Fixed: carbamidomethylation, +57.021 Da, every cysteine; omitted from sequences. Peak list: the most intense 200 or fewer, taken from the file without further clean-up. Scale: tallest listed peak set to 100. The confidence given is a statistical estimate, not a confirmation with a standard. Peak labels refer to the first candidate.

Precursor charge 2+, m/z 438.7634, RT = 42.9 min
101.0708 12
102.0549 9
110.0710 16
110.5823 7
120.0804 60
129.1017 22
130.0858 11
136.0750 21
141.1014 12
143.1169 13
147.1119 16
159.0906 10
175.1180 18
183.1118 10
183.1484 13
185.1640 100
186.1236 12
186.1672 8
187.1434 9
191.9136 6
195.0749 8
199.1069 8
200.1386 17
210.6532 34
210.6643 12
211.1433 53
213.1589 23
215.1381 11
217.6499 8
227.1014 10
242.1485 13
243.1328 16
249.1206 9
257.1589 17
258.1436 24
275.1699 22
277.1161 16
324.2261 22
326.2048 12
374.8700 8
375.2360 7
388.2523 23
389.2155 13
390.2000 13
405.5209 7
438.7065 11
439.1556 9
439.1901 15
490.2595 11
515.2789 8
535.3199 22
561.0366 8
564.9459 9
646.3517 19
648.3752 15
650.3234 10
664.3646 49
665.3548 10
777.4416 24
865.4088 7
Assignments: 147.1119 = y1 +K, 275.1699 = y2 +Q, 388.2523 = y3 +L, 535.3199 = y4 +F, 664.3646 = y5 +E, 777.4416 = y6 +L, 213.1589 = b2 +VL, 129.1017 = y1-H2O, 130.0858 = y1-NH3, 257.1589 = y2-H2O, 258.1436 = y2-NH3, 646.3517 = y5-H2O, 185.1640 = a2, 215.1381 = internal LE-CO, 242.1485 = internal LQ, 243.1328 = internal LE, 249.1206 = internal EF-CO, 277.1161 = internal EF, 389.2155 = internal FLQ, 390.2000 = internal LEF, 101.0708 = immonium Q, 102.0549 = immonium E, 120.0804 = immonium F, 186.1672 = a2 isotope
ID: VLEFLQK
Chance of being right: 99%
Modified residues: none
Chemical formula: C42H69N9O11
Calculated monoisotopic mass: 875.5117 Da
Share of listed intensity explained: 54%
Source protein: Collagen alpha-1(XII) chain-like (LOC116300524, A0A6P8ICG7)
Residues: 196-202
Cleavage: one end was not made by the enzyme
Residues whose order the peaks leave open: none

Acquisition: Sample: Actinia fragacea. Proteins were cut into peptides with trypsin. Recorded on Q Exactive HF.